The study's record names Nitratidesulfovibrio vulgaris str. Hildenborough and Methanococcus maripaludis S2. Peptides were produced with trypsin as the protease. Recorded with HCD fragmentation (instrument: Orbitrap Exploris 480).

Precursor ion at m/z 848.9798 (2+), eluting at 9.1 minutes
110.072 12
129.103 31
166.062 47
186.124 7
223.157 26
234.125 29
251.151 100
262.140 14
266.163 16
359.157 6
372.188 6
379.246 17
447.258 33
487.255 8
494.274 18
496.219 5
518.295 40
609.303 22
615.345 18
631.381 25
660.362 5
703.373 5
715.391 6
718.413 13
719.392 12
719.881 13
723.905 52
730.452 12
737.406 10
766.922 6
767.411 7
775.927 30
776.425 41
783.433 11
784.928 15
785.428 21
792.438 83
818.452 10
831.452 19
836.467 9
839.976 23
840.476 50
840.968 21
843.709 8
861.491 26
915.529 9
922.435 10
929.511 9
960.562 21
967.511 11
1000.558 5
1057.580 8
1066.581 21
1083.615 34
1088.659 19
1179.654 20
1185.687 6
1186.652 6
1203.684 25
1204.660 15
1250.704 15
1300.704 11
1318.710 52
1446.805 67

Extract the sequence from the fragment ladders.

For precursor m/z 848.9798 and charge 2+: neutral mass 1695.945 Da.

y series, read from the C-terminus, beginning at water plus a proton (19.018):
y2 262.140: +243.122 = perhaps D + K, or R + S (order unknown)
y4 447.258: +185.118 = perhaps G + K (order unknown)
y5 518.295: +71.037 = A
y6 631.381: +113.086 = L/I
y7 730.452: +99.071 = V
y8 861.491: +131.039 = M
y9 960.562: +99.071 = V
y10 1088.659: +128.097 = K
y11 1203.684: +115.025 = D
y12 1318.710: +115.026 = D
y13 1446.805: +128.095 = K
Step from the final y ion to the whole peptide (MH+): 250.15 = perhaps H + L/I (order unknown)

Starting from a proton (1.007), the b series reads from the N-terminus:
b2 251.151: +250.144 = perhaps H + L/I (order unknown)
b3 379.246: +128.095 = K
b4 494.274: +115.028 = D
b5 609.303: +115.029 = D
b6 737.406: +128.103 = K
b7 836.467: +99.061 = V
b8 967.511: +131.044 = M
b9 1066.581: +99.070 = V
b10 1179.654: +113.073 = L/I
b11 1250.704: +71.050 = A

Partial sequence: [250.144]KDDKVMVLA[185.118][243.122]. Any L could be I.

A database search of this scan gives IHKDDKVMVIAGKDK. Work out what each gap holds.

IH weighs 250.143, for the gap of 250.144.
GK weighs 185.116, for the gap of 185.118.
DK weighs 243.122, for the gap of 243.122.
Whole peptide: calculated 1695.934 Da, measured 1695.945.

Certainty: almost certain, 99%
Interpreted peaks:
b2 251.15
y14(2+) 792.44
y13 1446.81
y13(2+) 723.91
y12 1318.71
precursor-17(2+) 840.48
b14(2+)+i 776.43
y5 518.30
y4 447.26
y1-18 129.10
b14(2+) 775.93
y8 861.49
a2 223.16
y6 631.38
y11 1203.68
precursor-18(2+) 839.98
b5 609.30
y9 960.56
b9 1066.58
b10 1179.65
y10 1088.66
b4 494.27
b3 379.25
int. HK 266.16
b11 1250.70
y2 262.14
b13(2+) 718.41
y7 730.45
Imm-H 110.07
b6-18 719.39
y14-18(2+) 783.43
b8 967.51
y12-18 1300.70
b6 737.41
b7-18 818.45
b7 836.47
int. KDDK 487.26
b14-17(2+) 767.41
int. GK 186.12
b14-18(2+) 766.92
y13-17(2+) 715.39
int. KDD 359.16
int. AGKD 372.19
y11-18 1185.69
y11-17 1186.65
int. HKDD 496.22